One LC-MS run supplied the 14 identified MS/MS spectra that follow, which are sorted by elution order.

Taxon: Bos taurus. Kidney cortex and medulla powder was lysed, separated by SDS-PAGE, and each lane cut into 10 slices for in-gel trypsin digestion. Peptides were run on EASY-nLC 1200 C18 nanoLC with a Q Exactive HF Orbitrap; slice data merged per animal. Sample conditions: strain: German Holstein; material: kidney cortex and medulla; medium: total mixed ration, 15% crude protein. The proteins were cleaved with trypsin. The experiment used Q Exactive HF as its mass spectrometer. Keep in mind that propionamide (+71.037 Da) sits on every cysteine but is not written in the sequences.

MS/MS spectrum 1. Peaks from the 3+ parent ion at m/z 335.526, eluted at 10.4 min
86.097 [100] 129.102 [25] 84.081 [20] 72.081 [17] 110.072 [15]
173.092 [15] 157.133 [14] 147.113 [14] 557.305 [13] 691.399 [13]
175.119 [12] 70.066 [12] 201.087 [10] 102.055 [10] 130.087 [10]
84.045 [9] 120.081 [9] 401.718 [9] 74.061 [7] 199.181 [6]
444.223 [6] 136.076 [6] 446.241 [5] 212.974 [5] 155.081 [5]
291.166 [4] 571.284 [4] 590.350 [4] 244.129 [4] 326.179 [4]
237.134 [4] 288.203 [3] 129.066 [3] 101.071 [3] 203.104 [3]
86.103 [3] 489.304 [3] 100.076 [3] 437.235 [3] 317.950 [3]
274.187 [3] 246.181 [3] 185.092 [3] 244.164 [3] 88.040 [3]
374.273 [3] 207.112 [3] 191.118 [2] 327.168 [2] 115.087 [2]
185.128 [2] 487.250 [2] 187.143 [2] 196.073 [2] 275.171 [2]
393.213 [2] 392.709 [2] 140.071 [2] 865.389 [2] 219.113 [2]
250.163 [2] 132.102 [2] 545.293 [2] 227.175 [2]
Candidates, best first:
1) LAETTDKVK (99%)
From protein: Tyrosine-protein phosphatase non-receptor type (PTPN11, A0AAA9ST00) | Taxon: Bos taurus | Precursor neutral mass: 1003.556 Da
Fragment ions:
y1 +K: 147.113
y1²⁺: 74.061
y2 +V: 246.181
y3 +K: 374.273
y4 +D: 489.304
y5 +T: 590.350
y6 +T: 691.399
y8²⁺ +AE: 446.241
b2 +LA: 185.128
y1-H2O: 129.102
y1-NH3: 130.087
y7-H2O²⁺: 401.718
y8-H2O²⁺: 437.235
a2: 157.133
internal AE-CO: 173.092
internal TT-H2O: 185.092
internal AE: 201.087
internal TT: 203.104
internal DK: 244.129
imm(V): 72.081
imm(E-H2O): 84.045
imm(K-NH3): 84.081
imm(L/I): 86.097
imm(D): 88.040
imm(E): 102.055

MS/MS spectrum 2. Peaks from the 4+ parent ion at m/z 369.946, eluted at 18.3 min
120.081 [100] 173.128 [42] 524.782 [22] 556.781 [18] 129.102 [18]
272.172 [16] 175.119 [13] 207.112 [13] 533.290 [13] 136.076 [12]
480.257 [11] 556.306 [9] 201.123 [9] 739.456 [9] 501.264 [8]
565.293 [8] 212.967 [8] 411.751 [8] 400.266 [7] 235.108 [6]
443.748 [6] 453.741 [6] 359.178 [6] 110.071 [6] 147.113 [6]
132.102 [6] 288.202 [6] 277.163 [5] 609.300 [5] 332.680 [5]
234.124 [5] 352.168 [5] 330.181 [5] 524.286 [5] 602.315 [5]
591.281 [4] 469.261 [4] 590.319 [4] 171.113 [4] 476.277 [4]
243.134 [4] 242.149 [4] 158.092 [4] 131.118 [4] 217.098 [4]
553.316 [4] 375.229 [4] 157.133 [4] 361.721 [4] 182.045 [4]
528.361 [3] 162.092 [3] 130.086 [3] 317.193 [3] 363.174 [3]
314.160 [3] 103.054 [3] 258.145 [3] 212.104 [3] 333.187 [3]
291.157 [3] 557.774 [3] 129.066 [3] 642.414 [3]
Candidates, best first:
1) FSLQDM[+15.9949]PNKKPR (99%)
From protein: UDP-glucose 6-dehydrogenase (UGDH, P12378) | Taxon: Bos taurus | Precursor neutral mass: 1475.755 Da
Fragment ions:
y1 +R: 175.119
y2 +P: 272.172
y3 +K: 400.266
y4 +K: 528.361
y5 +N: 642.414
y6 +P: 739.456
y7²⁺ +M[+15.9949]: 443.748
y8²⁺ +D: 501.264
y9²⁺ +Q: 565.293
b2 +FS: 235.108
b5 +LQD: 591.281
y1-NH3: 158.092
y6-NH3²⁺: 361.721
y7-CH4SO²⁺: 411.751
y8-CH4SO²⁺: 469.261
y9-CH4SO²⁺: 533.290
y9-NH3²⁺: 556.781
b2-H2O: 217.098
b3-H2O: 330.181
a2: 207.112
internal SL-CO: 173.128
internal SL: 201.123
internal PN: 212.104
internal LQ: 242.149
imm(F): 120.081

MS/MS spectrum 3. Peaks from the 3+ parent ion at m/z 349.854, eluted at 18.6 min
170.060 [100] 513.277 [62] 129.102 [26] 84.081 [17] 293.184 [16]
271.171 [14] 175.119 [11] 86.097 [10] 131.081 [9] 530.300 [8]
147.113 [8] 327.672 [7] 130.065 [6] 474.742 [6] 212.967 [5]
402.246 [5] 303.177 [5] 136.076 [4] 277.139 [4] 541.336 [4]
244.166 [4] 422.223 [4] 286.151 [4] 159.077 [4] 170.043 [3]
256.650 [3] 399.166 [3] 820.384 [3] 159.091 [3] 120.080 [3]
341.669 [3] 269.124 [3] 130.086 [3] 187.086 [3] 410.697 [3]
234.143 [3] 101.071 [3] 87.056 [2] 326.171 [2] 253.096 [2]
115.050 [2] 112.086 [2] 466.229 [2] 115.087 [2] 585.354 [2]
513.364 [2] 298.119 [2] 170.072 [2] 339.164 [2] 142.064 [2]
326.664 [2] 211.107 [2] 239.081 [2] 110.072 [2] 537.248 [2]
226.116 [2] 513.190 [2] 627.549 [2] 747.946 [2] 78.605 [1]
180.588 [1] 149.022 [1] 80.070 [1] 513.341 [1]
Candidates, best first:
1) VKPWDSTSK (90%)
From protein: Acyl-coenzyme A thioesterase 8 (ACOT8, A0A3Q1N6L4) | Taxon: Bos taurus | Precursor neutral mass: 1046.540 Da
Fragment ions:
y1 +K: 147.113
y2 +S: 234.143
y4 +ST: 422.223
y5 +D: 537.248
y5²⁺: 269.124
y7 +PW: 820.384
y7²⁺: 410.697
y8²⁺ +K: 474.742
y1-H2O: 129.102
y1-NH3: 130.086
y8-NH3²⁺: 466.229
imm(K-NH3): 84.081
imm(W): 159.091

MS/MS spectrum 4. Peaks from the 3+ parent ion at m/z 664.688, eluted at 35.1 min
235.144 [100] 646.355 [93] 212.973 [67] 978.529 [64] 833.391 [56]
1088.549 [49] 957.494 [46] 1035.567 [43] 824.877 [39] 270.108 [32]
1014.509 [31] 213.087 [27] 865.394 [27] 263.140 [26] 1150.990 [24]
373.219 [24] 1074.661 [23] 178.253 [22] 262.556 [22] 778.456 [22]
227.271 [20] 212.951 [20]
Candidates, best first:
1) VARPSPIGAEGPDVTATPTR (90%)
From protein: MCL1 apoptosis regulator, BCL2 family member (MCL1, A5PJR2) | Taxon: Bos taurus | Precursor neutral mass: 1991.042 Da
Fragment ions:
y3 +PTR: 373.219
y6 +TAT: 646.355
y9 +PDV: 957.494
y10 +G: 1014.509
b8: 778.456
b10 +AE: 978.529
b11 +G: 1035.567
internal GPD: 270.108

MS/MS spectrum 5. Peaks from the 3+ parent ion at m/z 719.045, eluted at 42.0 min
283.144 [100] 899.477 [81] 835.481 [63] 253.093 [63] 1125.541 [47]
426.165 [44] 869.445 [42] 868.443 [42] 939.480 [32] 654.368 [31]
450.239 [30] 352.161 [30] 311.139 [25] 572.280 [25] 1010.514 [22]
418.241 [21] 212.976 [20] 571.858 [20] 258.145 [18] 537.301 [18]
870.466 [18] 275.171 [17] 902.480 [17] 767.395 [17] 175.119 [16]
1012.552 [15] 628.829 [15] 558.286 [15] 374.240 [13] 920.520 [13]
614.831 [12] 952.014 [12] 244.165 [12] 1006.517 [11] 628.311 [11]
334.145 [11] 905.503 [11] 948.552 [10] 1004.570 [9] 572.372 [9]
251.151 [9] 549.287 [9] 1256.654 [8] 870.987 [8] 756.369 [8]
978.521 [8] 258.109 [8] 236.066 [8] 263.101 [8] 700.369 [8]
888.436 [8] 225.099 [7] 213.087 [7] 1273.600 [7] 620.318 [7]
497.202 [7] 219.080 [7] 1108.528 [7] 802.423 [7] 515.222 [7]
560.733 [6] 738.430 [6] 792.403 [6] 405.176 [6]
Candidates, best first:
1) DHVYLQLHHLPPAQLAM[+15.9949]R (99%)
From protein: Succinate dehydrogenase [ubiquinone] flavoprotein subunit, mitochondrial (SDHA, P31039) | Taxon: Bos taurus | Precursor neutral mass: 2154.113 Da
Fragment ions:
y1 +R: 175.119
y7: 802.423
y8 +P: 899.477
y8²⁺: 450.239
y9 +L: 1012.552
y15²⁺: 902.480
y16²⁺ +V: 952.014
b2 +DH: 253.093
b3 +V: 352.161
b4 +Y: 515.222
b5 +L: 628.311
b6 +Q: 756.369
b7 +L: 869.445
b8 +H: 1006.517
b9²⁺ +H: 572.280
b10 +L: 1256.654
b10²⁺: 628.829
y8-CH4SO: 835.481
y8-CH4SO²⁺: 418.241
b3-H2O: 334.145
b9-H2O: 1125.541
b10-NH3²⁺: 620.318
a2: 225.099
Probably co-isolated: YFDAATTEYVQK [z=2] - y2 275.171, b2 311.139, y3 374.240, b3 426.165, b4 497.202, y4 537.301, y6 767.395, y7 868.443, y8 939.480, y9 1010.514

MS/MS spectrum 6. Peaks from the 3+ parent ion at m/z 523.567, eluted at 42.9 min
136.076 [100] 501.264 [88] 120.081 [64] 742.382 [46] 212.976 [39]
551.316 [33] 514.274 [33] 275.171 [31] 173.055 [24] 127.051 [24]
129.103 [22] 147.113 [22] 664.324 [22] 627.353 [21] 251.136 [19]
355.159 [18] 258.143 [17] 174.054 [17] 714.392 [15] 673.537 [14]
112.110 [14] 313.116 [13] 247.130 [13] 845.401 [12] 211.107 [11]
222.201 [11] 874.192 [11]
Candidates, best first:
1) GDFDENLNYPEQK (90%)
From protein: Vacuolar protein sorting-associated protein 29 (VPS29, Q3T0M0) | Taxon: Bos taurus | Precursor neutral mass: 1567.679 Da
Fragment ions:
y1 +K: 147.113
y2 +Q: 275.171
y4 +PE: 501.264
y4²⁺: 251.136
y5 +Y: 664.324
b2 +GD: 173.055
y1-H2O: 129.103
y2-NH3: 258.143
internal PEQ: 355.159
imm(F): 120.081
imm(Y): 136.076

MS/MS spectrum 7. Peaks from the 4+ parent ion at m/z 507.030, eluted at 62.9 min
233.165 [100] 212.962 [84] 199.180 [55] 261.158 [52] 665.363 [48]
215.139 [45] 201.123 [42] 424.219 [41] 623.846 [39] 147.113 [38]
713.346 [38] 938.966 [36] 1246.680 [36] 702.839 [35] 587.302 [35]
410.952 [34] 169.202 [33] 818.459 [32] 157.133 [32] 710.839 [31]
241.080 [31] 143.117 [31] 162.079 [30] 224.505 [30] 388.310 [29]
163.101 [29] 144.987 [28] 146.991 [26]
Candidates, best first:
1) FLENFKPGKWIIQYNK (90%)
From protein: C-1-tetrahydrofolate synthase, cytoplasmic (MTHFD1, A4FUD0) | Taxon: Bos taurus | Precursor neutral mass: 2024.091 Da
Fragment ions:
y1 +K: 147.113
y3 +YN: 424.219
y5 +IQ: 665.363
y10: 1246.680
y10²⁺: 623.846
y13²⁺ +NFK: 818.459
b2 +FL: 261.158
a2: 233.165

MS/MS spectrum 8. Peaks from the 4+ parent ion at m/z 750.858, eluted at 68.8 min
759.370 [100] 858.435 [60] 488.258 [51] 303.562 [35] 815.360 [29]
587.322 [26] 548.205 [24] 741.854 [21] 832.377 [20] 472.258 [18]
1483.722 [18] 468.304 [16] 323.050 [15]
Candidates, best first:
1) SALQEM[+15.9949]GVEAHEAIM[+15.9949]IGDDIVGDVGGAQR (90%)
From protein: Phospholysine phosphohistidine inorganic pyrophosphate phosphatase (LHPP, Q0VD18) | Taxon: Bos taurus | Precursor neutral mass: 2999.403 Da
Fragment ions:
y5: 488.258
y6 +V: 587.322
y8 +GD: 759.370
y9 +V: 858.435
b8: 832.377
b14²⁺: 741.854
b15²⁺ +M[+15.9949]: 815.360

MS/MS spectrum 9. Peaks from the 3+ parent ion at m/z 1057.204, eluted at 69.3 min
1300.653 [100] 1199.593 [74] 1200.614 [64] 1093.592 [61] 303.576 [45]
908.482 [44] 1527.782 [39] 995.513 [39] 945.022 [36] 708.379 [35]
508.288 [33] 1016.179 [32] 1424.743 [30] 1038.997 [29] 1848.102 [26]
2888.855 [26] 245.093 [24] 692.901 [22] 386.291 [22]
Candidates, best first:
1) LAQGKPVGQDVPYAAM[+15.9949]GGLTGFSSLAEGYIR (90%)
Precursor neutral mass: 3168.590 Da
Fragment ions:
y4: 508.288
y6 +AE: 708.379
y8 +SL: 908.482
y9 +S: 995.513
y11 +GF: 1199.593
y12 +T: 1300.653
y15 +GGL: 1527.782
y20²⁺: 1038.997
b11: 1093.592
b14 +PYA: 1424.743

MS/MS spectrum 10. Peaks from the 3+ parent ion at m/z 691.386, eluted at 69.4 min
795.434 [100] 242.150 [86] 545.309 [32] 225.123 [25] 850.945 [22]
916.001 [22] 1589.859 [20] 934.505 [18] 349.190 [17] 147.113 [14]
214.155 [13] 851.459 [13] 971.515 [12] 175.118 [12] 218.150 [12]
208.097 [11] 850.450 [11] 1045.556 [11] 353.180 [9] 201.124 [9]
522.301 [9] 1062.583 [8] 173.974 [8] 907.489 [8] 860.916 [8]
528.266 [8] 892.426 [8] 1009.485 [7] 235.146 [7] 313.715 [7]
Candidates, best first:
1) IQLQPTSIEKEIFPVMAK (90%)
From protein: Mannose-1-phosphate guanylyltransferase catalytic subunit beta (GMPPB, Q2YDJ9) | Taxon: Bos taurus | Precursor neutral mass: 2071.136 Da
Fragment ions:
y1 +K: 147.113
y2 +A: 218.150
y3 +M: 349.190
y5 +PV: 545.309
y8 +EIF: 934.505
y14: 1589.859
y14²⁺: 795.434
y16²⁺ +LQ: 916.001
b2 +IQ: 242.150
y2-NH3: 201.124
y15-H2O²⁺: 850.450
y15-NH3²⁺: 850.945
y16-NH3²⁺: 907.489
y17-NH3²⁺: 971.515
b2-NH3: 225.123
a2: 214.155
internal PTSIE: 528.266

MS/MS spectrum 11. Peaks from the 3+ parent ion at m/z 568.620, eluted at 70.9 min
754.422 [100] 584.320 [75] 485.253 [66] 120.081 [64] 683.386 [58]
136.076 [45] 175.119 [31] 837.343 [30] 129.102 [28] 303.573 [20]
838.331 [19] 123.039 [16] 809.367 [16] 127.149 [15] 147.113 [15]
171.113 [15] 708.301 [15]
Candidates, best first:
1) LFM[+15.9949]DGQEIAVVYFR (99%)
From protein: Glutathione synthetase (GSS, Q5EAC2) | Taxon: Bos taurus | Precursor neutral mass: 1702.838 Da
Fragment ions:
y1 +R: 175.119
y3 +YF: 485.253
y4 +V: 584.320
y5 +V: 683.386
y6 +A: 754.422
b6: 708.301
b7 +E: 837.343
internal AV: 171.113
imm(F): 120.081
imm(Y): 136.076

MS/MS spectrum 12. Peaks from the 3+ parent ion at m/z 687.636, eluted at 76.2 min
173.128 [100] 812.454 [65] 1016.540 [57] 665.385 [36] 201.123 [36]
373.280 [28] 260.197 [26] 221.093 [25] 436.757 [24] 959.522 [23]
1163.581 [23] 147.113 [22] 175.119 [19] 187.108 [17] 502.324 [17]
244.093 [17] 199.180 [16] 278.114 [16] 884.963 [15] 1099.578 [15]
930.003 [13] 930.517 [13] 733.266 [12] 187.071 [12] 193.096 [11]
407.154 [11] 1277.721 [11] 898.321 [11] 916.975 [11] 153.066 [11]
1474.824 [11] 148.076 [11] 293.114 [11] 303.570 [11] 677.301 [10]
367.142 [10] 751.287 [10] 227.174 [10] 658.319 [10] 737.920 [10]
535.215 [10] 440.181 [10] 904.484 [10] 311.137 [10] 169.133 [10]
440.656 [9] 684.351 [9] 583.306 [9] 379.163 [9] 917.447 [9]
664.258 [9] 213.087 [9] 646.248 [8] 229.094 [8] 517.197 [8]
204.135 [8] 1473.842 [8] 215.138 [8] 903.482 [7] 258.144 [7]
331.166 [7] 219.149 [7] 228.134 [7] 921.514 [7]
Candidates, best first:
1) YGGEGAESM[+15.9949]M[+15.9949]GFFYELLK (99%)
From protein: 2-oxoadipate dehydrogenase complex component E1 (DHTKD1, A0A3Q1M6S6) | Taxon: Bos taurus | Precursor neutral mass: 2059.886 Da
Fragment ions:
y1 +K: 147.113
y2 +L: 260.197
y3 +L: 373.280
y4 +E: 502.324
y5 +Y: 665.385
y6 +F: 812.454
y7 +F: 959.522
y8 +G: 1016.540
y9 +M[+15.9949]: 1163.581
b2 +YG: 221.093
b3 +G: 278.114
b4 +E: 407.154
b6 +GA: 535.215
b7 +E: 664.258
b8 +S: 751.287
b9 +M[+15.9949]: 898.321
y9-CH4SO: 1099.578
b6-H2O: 517.197
b7-H2O: 646.248
a2: 193.096
a4: 379.163
internal GE: 187.071
internal LL-CO: 199.180
internal LL: 227.174
internal GGE: 244.093
internal YE: 293.114
internal FY: 311.137
internal FYE: 440.181

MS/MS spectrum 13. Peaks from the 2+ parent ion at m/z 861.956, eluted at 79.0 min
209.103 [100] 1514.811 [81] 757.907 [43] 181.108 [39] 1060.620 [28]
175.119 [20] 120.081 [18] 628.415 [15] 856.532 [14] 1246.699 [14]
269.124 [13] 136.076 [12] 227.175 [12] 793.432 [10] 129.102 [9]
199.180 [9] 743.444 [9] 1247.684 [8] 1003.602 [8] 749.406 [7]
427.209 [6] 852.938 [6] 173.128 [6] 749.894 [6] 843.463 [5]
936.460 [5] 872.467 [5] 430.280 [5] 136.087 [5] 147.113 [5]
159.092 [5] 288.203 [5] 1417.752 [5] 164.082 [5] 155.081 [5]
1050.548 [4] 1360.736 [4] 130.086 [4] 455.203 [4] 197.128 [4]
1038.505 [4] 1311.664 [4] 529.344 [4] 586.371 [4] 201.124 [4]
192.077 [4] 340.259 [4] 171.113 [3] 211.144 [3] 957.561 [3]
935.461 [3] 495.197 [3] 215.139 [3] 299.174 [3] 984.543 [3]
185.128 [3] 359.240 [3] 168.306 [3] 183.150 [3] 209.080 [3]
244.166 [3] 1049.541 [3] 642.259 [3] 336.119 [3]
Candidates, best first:
1) HAPGNWGFLDVVAALR (99%)
From protein: Carboxylic ester hydrolase (CES3, F1MI11) | Taxon: Bos taurus | Precursor neutral mass: 1721.897 Da
Fragment ions:
y1 +R: 175.119
y2 +L: 288.203
y3 +A: 359.240
y4 +A: 430.280
y5 +V: 529.344
y6 +V: 628.415
y7 +D: 743.444
y8 +L: 856.532
y9 +F: 1003.602
y10 +G: 1060.620
y11 +W: 1246.699
y12 +N: 1360.736
y13 +G: 1417.752
y14 +P: 1514.811
y14²⁺: 757.907
y15²⁺ +A: 793.432
b2 +HA: 209.103
y14-NH3²⁺: 749.406
a2: 181.108
parent-H2O²⁺: 852.938
internal PG: 155.081
internal VA: 171.113
internal AL: 185.128
internal PGN: 269.124
internal PGNW: 455.203
imm(F): 120.081
imm(W): 159.092

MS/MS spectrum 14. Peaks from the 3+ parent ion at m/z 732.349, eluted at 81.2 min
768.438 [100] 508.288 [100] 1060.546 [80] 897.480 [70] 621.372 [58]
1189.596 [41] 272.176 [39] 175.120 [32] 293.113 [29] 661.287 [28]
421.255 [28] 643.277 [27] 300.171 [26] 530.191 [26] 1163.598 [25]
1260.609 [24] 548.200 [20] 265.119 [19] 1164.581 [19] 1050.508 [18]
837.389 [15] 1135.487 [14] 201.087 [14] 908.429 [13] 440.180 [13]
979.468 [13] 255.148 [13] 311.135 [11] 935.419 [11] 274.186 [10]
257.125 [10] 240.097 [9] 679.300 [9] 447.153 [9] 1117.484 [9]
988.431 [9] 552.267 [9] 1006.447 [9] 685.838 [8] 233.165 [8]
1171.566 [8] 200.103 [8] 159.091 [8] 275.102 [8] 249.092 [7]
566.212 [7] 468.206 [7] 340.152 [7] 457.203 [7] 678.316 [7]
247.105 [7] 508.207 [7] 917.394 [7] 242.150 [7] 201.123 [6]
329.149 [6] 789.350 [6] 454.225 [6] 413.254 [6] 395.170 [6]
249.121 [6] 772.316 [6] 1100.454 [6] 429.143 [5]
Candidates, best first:
1) ESTM[+15.9949]TLQQAEYEFLSFVR (99%)
From protein: Oligoribonuclease, mitochondrial (REXO2, A2VE52) | Taxon: Bos taurus | Precursor neutral mass: 2194.025 Da
Fragment ions:
y1 +R: 175.120
y2 +V: 274.186
y3 +F: 421.255
y4 +S: 508.288
y5 +L: 621.372
y6 +F: 768.438
y7 +E: 897.480
y8 +Y: 1060.546
y9 +E: 1189.596
y10 +A: 1260.609
b5: 566.212
b6 +L: 679.300
b8 +QQ: 935.419
b9 +A: 1006.447
b10 +E: 1135.487
y9-H2O: 1171.566
y11-H2O²⁺: 685.838
b4-H2O: 447.153
b5-H2O: 548.200
b6-H2O: 661.287
b7-H2O: 789.350
b8-H2O: 917.394
b9-H2O: 988.431
b10-H2O: 1117.484
internal QA: 200.103
internal AE: 201.087
internal LS: 201.123
internal LQ: 242.150
internal TM[+15.9949]: 249.092
internal QQ: 257.125
internal EY-CO: 265.119
internal EY-H2O: 275.102
internal EY: 293.113
internal YEF: 440.180
internal QQAE: 457.203
Probably co-isolated: WLLAAAGVEFEEK [z=2] - b2 300.171, b3 413.254, y4 552.267, y8 908.429, y9 979.468, y10 1050.508, y11 1163.598